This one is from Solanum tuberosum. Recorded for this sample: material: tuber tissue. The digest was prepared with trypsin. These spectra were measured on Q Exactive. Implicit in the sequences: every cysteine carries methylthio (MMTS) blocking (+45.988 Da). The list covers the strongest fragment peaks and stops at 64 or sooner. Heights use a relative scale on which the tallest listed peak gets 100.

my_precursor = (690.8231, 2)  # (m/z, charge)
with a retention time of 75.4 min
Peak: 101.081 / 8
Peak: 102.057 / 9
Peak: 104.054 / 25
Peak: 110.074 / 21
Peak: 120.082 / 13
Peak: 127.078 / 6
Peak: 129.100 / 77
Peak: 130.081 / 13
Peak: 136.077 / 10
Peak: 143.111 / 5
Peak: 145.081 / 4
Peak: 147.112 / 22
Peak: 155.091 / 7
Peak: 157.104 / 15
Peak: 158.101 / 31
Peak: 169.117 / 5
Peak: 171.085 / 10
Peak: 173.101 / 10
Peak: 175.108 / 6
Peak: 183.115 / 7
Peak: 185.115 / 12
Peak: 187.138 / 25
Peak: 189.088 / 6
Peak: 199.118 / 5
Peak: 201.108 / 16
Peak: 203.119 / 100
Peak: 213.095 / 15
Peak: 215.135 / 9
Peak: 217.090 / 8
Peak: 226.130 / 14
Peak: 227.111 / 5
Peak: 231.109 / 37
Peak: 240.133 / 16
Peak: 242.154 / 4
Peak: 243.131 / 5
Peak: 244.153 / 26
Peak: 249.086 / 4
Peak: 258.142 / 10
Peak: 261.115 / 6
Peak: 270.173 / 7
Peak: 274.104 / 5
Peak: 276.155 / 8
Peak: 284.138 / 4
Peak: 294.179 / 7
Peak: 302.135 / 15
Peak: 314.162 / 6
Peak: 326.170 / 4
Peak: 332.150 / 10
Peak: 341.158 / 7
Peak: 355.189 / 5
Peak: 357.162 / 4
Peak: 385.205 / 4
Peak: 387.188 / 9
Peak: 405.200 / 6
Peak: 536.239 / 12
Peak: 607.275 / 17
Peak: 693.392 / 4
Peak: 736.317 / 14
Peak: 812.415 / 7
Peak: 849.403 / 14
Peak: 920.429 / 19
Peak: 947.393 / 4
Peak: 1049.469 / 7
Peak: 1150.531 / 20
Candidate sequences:
  MVTEALEAMEEK [secure]
Modified residues: none
Chemical formula: C57H97N13O22S2
Calculated monoisotopic mass: 1379.6313 Da
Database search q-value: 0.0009
Precursor neutral mass: 1379.632 Da
Stretches of unproven order: M1-V2
What each peak is:
Peak: 101.081 / 8 ?
Peak: 102.057 / 9 ?
Peak: 104.054 / 25 imm(M)
Peak: 110.074 / 21 ?
Peak: 120.082 / 13 ?
Peak: 127.078 / 6 ?
Peak: 129.100 / 77 y1-H2O
Peak: 130.081 / 13 ?
Peak: 136.077 / 10 ?
Peak: 143.111 / 5 ?
Peak: 145.081 / 4 ?
Peak: 147.112 / 22 y1
Peak: 155.091 / 7 ?
Peak: 157.104 / 15 ?
Peak: 158.101 / 31 ?
Peak: 169.117 / 5 ?
Peak: 171.085 / 10 ?
Peak: 173.101 / 10 ?
Peak: 175.108 / 6 ?
Peak: 183.115 / 7 ?
Peak: 185.115 / 12 ?
Peak: 187.138 / 25 ?
Peak: 189.088 / 6 ?
Peak: 199.118 / 5 ?
Peak: 201.108 / 16 ?
Peak: 203.119 / 100 a2
Peak: 213.095 / 15 ?
Peak: 215.135 / 9 ?
Peak: 217.090 / 8 ?
Peak: 226.130 / 14 ?
Peak: 227.111 / 5 ?
Peak: 231.109 / 37 ?
Peak: 240.133 / 16 ?
Peak: 242.154 / 4 ?
Peak: 243.131 / 5 ?
Peak: 244.153 / 26 ?
Peak: 249.086 / 4 ?
Peak: 258.142 / 10 y2-H2O
Peak: 261.115 / 6 ?
Peak: 270.173 / 7 ?
Peak: 274.104 / 5 ?
Peak: 276.155 / 8 y2
Peak: 284.138 / 4 ?
Peak: 294.179 / 7 ?
Peak: 302.135 / 15 TEA internal
Peak: 314.162 / 6 ?
Peak: 326.170 / 4 ?
Peak: 332.150 / 10 ?
Peak: 341.158 / 7 ?
Peak: 355.189 / 5 ?
Peak: 357.162 / 4 ?
Peak: 385.205 / 4 ALEA internal
Peak: 387.188 / 9 y3-H2O
Peak: 405.200 / 6 y3
Peak: 536.239 / 12 y4
Peak: 607.275 / 17 y5
Peak: 693.392 / 4 ?
Peak: 736.317 / 14 y6
Peak: 812.415 / 7 ?
Peak: 849.403 / 14 y7
Peak: 920.429 / 19 y8
Peak: 947.393 / 4 ?
Peak: 1049.469 / 7 y9
Peak: 1150.531 / 20 y10